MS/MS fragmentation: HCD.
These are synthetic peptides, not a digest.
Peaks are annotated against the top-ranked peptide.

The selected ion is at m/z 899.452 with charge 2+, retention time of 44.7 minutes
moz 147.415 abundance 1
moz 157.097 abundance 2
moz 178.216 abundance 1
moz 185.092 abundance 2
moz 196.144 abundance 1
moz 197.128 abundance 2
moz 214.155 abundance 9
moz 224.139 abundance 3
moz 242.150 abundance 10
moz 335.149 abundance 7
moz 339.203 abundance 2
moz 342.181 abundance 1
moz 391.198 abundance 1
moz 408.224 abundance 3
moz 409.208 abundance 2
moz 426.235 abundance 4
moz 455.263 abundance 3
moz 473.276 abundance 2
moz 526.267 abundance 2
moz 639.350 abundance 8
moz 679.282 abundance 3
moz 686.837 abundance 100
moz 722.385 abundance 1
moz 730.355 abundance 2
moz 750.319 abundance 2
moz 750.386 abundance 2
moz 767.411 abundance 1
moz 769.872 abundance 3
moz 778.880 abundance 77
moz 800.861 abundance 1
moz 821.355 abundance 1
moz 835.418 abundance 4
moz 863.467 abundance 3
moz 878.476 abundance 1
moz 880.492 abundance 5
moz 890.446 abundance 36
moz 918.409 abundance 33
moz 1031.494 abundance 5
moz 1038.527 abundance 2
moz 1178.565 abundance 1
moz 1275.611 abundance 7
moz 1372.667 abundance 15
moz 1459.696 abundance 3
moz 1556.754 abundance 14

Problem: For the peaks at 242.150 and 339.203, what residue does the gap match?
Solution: The match is proline (P): gap 97.053, residue mass 97.053.

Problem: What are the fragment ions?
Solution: 157.10 = PS-CO internal; 185.09 = PS internal; 214.16 = a2; 224.14 = b2-H2O; 242.15 = b2; 335.15 = y2; 339.20 = b3; 342.18 = PPF internal; 408.22 = b4-H2O; 409.21 = b4-NH3; 426.24 = b4; 455.26 = PPFL internal; 526.27 = PSPPF internal; 639.35 = PSPPFL internal; 679.28 = y6; 686.84 = y13++; 730.36 = y14++; 750.32 = y7; 750.39 = b7-NH3; 767.41 = b7; 769.87 = y15-H2O++; 778.88 = y15++; 821.36 = y8; 835.42 = y16++; 863.47 = b8-NH3; 880.49 = b8; 890.45 = prec-H2O++; 918.41 = y9; 1031.49 = y10; 1178.57 = y11; 1275.61 = y12; 1372.67 = y13; 1459.70 = y14; 1556.75 = y15

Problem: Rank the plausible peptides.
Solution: QLPSPPFLPAAGTADC(+57.02)R
ID confidence: high, 99%

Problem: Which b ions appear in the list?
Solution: b2, b3, b4, b7 and b8.

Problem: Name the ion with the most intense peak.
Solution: Peak at m/z 686.837, assigned y13++: the last 13 residues (PPFLPAAGTADCR), charge 2+.

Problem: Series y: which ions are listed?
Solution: y2, y6, y7, y8, y9, y10, y11, y12, y13, y14, y15 and y16.

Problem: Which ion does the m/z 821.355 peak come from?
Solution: That peak, m/z 821.355, is y8: the last 8 residues (AAGTADCR), charge 1+.